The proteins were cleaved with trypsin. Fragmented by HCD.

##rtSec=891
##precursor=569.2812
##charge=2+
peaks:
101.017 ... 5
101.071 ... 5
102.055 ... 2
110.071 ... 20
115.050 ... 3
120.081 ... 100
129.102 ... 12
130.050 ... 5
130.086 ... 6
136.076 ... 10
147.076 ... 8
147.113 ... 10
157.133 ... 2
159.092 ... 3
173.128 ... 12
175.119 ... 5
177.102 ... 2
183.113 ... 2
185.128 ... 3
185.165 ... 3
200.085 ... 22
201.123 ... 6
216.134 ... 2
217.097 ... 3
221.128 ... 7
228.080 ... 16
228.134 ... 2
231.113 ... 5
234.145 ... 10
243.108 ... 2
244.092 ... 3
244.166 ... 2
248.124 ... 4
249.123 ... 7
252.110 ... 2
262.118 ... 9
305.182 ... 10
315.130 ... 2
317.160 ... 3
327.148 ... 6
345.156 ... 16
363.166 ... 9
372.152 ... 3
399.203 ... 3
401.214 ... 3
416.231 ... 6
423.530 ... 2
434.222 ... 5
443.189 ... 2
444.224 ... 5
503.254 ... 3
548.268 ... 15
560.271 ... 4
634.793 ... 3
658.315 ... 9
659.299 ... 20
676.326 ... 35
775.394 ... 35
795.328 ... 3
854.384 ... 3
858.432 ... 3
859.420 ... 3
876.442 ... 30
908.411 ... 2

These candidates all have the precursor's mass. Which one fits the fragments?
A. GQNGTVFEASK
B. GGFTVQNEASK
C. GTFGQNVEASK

Answer: B

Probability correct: 0.99
Annotation:
147.11: y1
234.15: y2
305.18: y3
434.22: y4
548.27: y5
676.33: y6
775.39: y7
876.44: y8
115.05: b2
262.12: b3
363.17: b4
129.10: y1-H2O
130.09: y1-NH3
216.13: y2-H2O
658.32: y6-H2O
659.30: y6-NH3
858.43: y8-H2O
859.42: y8-NH3
503.25: y9-H2O++
345.16: b4-H2O
444.22: b5-H2O
560.27: precursor-H2O++
173.13: TV-CO internal
183.11: TV-H2O internal
201.12: TV internal
221.13: FT-CO internal
228.13: VQ internal
231.11: FT-H2O internal
243.11: QN internal
244.09: NE internal
249.12: FT internal
315.13: NEA internal
372.15: QNE internal
443.19: QNEA internal
101.07: imm Q
102.06: imm E
120.08: imm F